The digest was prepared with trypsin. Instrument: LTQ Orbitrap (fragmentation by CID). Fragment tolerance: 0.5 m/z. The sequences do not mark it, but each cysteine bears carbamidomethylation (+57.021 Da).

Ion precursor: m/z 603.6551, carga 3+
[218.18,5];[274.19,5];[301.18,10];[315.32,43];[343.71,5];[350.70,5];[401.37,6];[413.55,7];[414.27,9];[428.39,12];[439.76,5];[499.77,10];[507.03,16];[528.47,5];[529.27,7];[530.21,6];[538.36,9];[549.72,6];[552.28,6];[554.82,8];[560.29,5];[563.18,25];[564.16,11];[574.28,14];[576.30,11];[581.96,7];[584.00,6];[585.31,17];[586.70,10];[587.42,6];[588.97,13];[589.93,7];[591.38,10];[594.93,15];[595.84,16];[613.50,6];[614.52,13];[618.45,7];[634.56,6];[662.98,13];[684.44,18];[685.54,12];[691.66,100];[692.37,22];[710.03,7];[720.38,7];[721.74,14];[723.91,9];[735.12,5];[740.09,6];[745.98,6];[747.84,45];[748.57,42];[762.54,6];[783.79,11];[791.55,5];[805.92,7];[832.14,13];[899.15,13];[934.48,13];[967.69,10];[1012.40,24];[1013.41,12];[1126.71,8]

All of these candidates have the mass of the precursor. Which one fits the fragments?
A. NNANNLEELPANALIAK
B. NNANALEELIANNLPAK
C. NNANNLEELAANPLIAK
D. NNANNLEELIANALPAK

D; NNANNLEELIANALPAK.

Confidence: near certain
Marked peaks: 218.18 y2 | 315.32 y3 | 414.27 b4 | 428.39 y4 | 507.03 b9++ | 563.18 b10++ | 585.31 y11++ | 613.50 y6 | 684.44 y7 | 691.66 b13++ | 747.84 b14++ | 832.14 b16++ | 1012.40 b9 | 1013.41 b9 isotope